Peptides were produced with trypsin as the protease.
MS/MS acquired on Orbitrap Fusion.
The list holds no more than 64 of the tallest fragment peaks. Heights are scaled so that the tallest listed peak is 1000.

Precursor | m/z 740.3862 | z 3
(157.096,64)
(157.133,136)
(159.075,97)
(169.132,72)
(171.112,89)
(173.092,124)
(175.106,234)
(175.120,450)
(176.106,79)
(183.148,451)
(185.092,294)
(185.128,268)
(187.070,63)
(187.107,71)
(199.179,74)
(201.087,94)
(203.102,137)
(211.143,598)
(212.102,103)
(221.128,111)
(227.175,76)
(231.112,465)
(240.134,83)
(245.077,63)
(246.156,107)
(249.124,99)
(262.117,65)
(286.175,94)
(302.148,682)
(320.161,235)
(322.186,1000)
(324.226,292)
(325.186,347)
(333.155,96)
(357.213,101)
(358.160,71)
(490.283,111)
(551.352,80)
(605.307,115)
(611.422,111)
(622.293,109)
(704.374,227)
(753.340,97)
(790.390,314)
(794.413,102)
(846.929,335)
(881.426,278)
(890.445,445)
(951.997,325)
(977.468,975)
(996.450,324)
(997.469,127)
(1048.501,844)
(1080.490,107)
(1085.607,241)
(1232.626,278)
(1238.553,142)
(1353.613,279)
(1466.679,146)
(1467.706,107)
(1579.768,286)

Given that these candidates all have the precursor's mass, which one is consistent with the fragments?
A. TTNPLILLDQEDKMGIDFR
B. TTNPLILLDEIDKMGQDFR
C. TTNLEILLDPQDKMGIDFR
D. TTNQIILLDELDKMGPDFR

The answer is B. A count of matched b and y ions gives 9 for A, 13 for B, 4 for C and 4 for D.

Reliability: 99%
Fragment matches: 175.106 (a_2) | 175.120 (y_1) | 185.092 (b_2-H2O) | 203.102 (b_2) | 322.186 (y_2) | 324.226 (int. PLI) | 325.186 (int. NPL) | 357.213 (int. IDK) | 358.160 (int. LDE) | 622.293 (y_5) | 753.340 (y_6) | 790.390 (y_13++) | 846.929 (y_14++) | 881.426 (y_7) | 951.997 (y_16++) | 996.450 (y_8) | 1353.613 (y_11) | 1466.679 (y_12) | 1579.768 (y_13)